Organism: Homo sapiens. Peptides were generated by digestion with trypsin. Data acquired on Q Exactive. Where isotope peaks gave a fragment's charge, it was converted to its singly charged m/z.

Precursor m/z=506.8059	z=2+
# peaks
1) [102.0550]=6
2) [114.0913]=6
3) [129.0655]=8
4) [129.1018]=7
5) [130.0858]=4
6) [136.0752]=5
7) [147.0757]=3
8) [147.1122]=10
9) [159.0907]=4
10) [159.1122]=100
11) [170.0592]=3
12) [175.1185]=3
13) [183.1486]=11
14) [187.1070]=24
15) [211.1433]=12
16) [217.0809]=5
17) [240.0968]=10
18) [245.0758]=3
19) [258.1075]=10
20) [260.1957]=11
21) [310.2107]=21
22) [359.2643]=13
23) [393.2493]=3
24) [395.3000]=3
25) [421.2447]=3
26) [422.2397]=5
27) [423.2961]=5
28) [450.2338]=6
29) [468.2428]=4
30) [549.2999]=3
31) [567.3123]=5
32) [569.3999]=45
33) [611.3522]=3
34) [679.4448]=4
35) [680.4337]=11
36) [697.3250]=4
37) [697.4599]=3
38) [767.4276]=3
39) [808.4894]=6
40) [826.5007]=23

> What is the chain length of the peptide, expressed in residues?
The peptide is 9 residues long.

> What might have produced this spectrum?
SVEQPIVLK
Certainty: almost certain, 99%

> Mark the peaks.
a2 = 159.1122, y5 = 569.3999, b2 = 187.1070, y7 = 826.5007, int(PIV) = 310.2107, y3 = 359.2643, int(PI) = 211.1433, int(PI-CO) = 183.1486, y2 = 260.1957, y6-NH3 = 680.4337, int(EQ-H2O) = 240.0968, int(EQ) = 258.1075, y1 = 147.1122, y1-H2O = 129.1018, y7-H2O = 808.4894, immonium E = 102.0550, int(PIVL) = 423.2961, int(EQPI) = 468.2428, y1-NH3 = 130.0858, y6 = 697.4599

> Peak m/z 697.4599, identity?
The signal at m/z 697.4599 corresponds to y6, namely the last 6 residues (QPIVLK), charge 1+.

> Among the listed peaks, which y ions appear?
y1, y2, y3, y5, y6 and y7.

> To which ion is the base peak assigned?
Peak at m/z 159.1122, assigned a2: the first 2 residues (SV), charge 1+, minus CO.